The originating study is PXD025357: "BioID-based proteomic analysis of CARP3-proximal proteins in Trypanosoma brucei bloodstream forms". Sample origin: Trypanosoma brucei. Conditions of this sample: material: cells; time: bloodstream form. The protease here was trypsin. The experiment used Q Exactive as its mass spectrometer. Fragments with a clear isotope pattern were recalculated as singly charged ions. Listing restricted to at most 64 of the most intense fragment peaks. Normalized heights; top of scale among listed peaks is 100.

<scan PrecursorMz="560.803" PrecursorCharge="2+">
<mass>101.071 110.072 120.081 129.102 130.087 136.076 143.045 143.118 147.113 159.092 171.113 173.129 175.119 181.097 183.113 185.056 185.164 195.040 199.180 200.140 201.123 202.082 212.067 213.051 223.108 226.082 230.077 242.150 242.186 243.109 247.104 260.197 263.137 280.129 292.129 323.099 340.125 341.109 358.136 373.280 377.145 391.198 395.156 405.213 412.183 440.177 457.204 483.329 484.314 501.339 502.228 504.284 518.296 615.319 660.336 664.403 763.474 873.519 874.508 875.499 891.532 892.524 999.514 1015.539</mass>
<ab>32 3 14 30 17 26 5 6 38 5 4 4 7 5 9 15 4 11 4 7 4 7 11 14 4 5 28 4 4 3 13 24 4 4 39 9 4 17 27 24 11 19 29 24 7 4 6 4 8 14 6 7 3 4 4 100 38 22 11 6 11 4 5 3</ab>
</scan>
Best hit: DNQVYQILK
P(correct): 99%
Formula: C50H81N13O16
Monoisotopic mass: 1119.5924 Da
Bonds covered: 7 of 8
Residues the ladder does not order: D1-N2
Interpreted peaks: 664.403 [y5], 292.129 [YQ internal], 763.474 [y6], 147.113 [y1], 101.071 [imm. Q], 129.102 [y1-H2O], 230.077 [b2], 358.136 [b3], 136.076 [imm. Y], 373.280 [y3], 260.197 [y2], 405.213 [YQI internal], 391.198 [QVY internal], 341.109 [b3-NH3], 130.087 [y1-NH3], 213.051 [b2-NH3], 501.339 [y4], 874.508 [y7-NH3], 212.067 [b2-H2O], 891.532 [y7], 484.314 [y4-NH3], 504.284 [VYQI internal], 202.082 [a2], 457.204 [b4], 242.186 [y2-H2O], 440.177 [b4-NH3], 340.125 [b3-H2O], 242.150 [QI internal], 483.329 [y4-H2O], 263.137 [VY internal], 518.296 [YQIL internal], 243.109 [NQ internal]